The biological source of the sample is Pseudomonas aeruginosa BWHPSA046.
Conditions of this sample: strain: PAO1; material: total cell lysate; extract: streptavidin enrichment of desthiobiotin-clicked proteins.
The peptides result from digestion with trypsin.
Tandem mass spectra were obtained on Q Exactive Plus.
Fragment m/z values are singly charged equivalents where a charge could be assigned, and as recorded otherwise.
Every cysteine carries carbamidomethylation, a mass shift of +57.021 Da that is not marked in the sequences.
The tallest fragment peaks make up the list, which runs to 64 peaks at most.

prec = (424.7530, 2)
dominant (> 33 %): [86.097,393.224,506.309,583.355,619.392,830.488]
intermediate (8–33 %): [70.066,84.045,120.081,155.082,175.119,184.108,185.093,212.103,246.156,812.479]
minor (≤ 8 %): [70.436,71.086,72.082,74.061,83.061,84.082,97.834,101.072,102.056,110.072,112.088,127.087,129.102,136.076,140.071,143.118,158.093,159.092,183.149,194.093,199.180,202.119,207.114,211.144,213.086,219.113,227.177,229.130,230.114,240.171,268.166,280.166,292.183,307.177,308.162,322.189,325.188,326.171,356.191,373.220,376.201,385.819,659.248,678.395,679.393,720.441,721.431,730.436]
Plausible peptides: {"QTLIFAR": "confident"}
Mods: none
Formula: C39H65N11O10
Mass error: -0.2 ppm
Matched intensity: 55%
Bonds covered: 6 of 6
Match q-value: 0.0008
Neutral mass: 847.491 Da
Ions assigned: 86.097 (imm. L/I), 393.224 (y(3)), 619.392 (y(5)), 506.309 (y(4)), 175.119 (y(1)), 246.156 (y(2)), 212.103 (b(2)-H2O), 120.081 (imm. F), 84.045 (imm. Q-NH3), 101.072 (a(1)), 720.441 (y(6)), 199.180 (int. LI-CO), 229.130 (y(2)-NH3), 230.114 (b(2)), 112.088 (imm. R-NH3), 74.061 (imm. T), 202.119 (a(2)), 213.086 (b(2)-NH3), 325.188 (b(3)-H2O), 158.093 (y(1)-NH3), 376.201 (y(3)-NH3), 219.113 (int. FA), 227.177 (int. LI), 326.171 (b(3)-NH3)